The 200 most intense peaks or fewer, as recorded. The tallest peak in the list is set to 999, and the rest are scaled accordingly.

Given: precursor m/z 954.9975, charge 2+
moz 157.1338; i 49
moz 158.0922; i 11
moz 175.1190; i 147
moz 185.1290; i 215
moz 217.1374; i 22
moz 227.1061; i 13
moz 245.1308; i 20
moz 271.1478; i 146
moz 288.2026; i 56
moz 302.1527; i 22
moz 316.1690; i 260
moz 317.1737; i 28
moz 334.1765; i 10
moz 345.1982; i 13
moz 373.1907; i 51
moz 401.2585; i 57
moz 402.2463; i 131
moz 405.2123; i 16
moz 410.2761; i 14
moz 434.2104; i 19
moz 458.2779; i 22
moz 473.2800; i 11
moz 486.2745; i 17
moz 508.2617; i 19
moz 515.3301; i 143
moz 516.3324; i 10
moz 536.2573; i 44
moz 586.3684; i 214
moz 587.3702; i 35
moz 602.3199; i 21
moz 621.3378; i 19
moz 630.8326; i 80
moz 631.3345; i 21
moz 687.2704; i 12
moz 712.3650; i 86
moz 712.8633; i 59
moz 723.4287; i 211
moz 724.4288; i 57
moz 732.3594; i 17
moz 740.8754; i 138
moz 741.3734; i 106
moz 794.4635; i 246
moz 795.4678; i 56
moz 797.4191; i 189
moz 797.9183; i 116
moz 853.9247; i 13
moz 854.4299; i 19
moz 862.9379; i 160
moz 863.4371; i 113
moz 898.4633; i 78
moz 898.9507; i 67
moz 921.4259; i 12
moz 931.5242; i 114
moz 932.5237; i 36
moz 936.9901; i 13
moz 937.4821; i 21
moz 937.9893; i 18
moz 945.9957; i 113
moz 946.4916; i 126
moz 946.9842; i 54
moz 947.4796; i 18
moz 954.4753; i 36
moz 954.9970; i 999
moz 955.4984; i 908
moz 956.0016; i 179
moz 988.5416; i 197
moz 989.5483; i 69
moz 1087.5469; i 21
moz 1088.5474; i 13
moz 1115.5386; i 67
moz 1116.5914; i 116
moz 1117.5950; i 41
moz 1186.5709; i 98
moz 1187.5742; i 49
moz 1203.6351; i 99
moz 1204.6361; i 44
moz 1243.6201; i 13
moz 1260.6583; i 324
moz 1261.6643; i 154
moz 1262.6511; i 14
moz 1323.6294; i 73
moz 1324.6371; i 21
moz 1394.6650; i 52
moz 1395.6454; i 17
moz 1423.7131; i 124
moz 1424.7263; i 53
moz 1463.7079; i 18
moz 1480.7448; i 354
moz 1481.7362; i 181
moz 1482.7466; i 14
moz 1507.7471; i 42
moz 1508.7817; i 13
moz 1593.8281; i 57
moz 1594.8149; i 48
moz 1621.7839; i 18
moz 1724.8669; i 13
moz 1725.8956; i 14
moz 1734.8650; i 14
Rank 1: IAMLGYGSQGHAHALNLR - 99%
Mass error: +0.8 ppm; Intensity explained: 90%; Bond coverage: 16 of 17; Order not shown by the fragments: S8-Q9
Interpreted peaks:
* 175.1190 = y1
* 288.2026 = y2
* 402.2463 = y3
* 515.3301 = y4
* 586.3684 = y5
* 723.4287 = y6
* 794.4635 = y7
* 931.5242 = y8
* 988.5416 = y9
* 1203.6351 = y11
* 602.3199 = y11++
* 1260.6583 = y12
* 630.8326 = y12++
* 1423.7131 = y13
* 712.3650 = y13++
* 1480.7448 = y14
* 740.8754 = y14++
* 1593.8281 = y15
* 797.4191 = y15++
* 1724.8669 = y16
* 862.9379 = y16++
* 898.4633 = y17++
* 185.1290 = b2
* 316.1690 = b3
* 486.2745 = b5
* 1115.5386 = b11
* 1186.5709 = b12
* 1323.6294 = b13
* 1394.6650 = b14
* 1507.7471 = b15
* 1621.7839 = b16
* 1734.8650 = b17
* 158.0922 = y1-NH3
* 1243.6201 = y12-NH3
* 1463.7079 = y14-NH3
* 732.3594 = y14-NH3++
* 853.9247 = y16-H2O++
* 854.4299 = y16-NH3++
* 157.1338 = a2
* 458.2779 = a5
* 945.9957 = precursor-H2O++
* 954.9970 = precursor++
* 217.1374 = int ML-CO
* 245.1308 = int ML
* 302.1527 = int MLG
* 334.1765 = int LGY
* 373.1907 = int AMLG
* 317.1737 = b3 isotope
* 516.3324 = y4 isotope
* 587.3702 = y5 isotope
* 631.3345 = y12++ isotope
* 712.8633 = y13++ isotope
* 724.4288 = y6 isotope
* 741.3734 = y14++ isotope
* 795.4678 = y7 isotope
* 797.9183 = y15++ isotope
* 863.4371 = y16++ isotope
* 932.5237 = y8 isotope
* 946.4916 = precursor-H2O++ isotope
* 955.4984 = precursor++ isotope
* 956.0016 = precursor++ 2nd isotope
* 989.5483 = y9 isotope
* 1187.5742 = b12 isotope
* 1204.6361 = y11 isotope
* 1261.6643 = y12 isotope
* 1324.6371 = b13 isotope
* 1424.7263 = y13 isotope
* 1481.7362 = y14 isotope
* 1482.7466 = y14 2nd isotope

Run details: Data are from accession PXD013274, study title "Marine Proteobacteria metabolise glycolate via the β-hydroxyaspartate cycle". The sample was prepared from Paracoccus denitrificans PD1222. Enzymatic digestion was performed using trypsin. Instrument used: Q Exactive.